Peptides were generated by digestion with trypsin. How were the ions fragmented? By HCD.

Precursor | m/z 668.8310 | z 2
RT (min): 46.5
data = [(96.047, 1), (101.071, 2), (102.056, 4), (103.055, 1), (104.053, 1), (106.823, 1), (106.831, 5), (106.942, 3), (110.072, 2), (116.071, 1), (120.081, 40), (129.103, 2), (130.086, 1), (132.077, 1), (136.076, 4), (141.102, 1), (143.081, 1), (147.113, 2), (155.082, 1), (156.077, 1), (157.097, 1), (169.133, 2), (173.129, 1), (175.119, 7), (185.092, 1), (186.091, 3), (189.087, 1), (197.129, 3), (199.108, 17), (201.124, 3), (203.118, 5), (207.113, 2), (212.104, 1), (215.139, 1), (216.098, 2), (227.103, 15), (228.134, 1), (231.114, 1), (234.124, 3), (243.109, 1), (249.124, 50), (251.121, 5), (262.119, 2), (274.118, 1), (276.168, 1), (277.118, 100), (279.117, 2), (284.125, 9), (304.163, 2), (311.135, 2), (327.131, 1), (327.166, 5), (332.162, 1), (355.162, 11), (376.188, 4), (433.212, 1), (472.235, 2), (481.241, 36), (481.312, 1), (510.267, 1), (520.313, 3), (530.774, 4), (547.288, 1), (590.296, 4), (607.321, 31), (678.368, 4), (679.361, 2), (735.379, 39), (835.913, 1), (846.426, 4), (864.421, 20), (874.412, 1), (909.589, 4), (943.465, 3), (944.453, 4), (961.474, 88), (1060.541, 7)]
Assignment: FEVPEGAPSFTR, firm, 99%
Modifications: none
Formula: C61H89N15O19
Mass error: +1.1 ppm
Matched intensity: 83%
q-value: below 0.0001
Order taken from the database: F1-E2, G6-A7, S9-F10
Interpreted peaks: immonium E 102.056; immonium F 120.081; int PS-28 157.097; int VP-28 169.133; y1 175.119; int PS 185.092; int VP 197.129; int PE-28 199.108; int PE 227.103; a2 249.124; y2 276.168; b2 277.118; int PEG 284.125; int PSF 332.162; int PEGA 355.162; b3 376.188; y9-18^2+ 472.235; y9^2+ 481.241; y4 510.267; y10^2+ 530.774; y5-17 590.296; y5 607.321; y7 735.379; y8 864.421; y9-18 943.465; y9-17 944.453; y9 961.474; y10 1060.541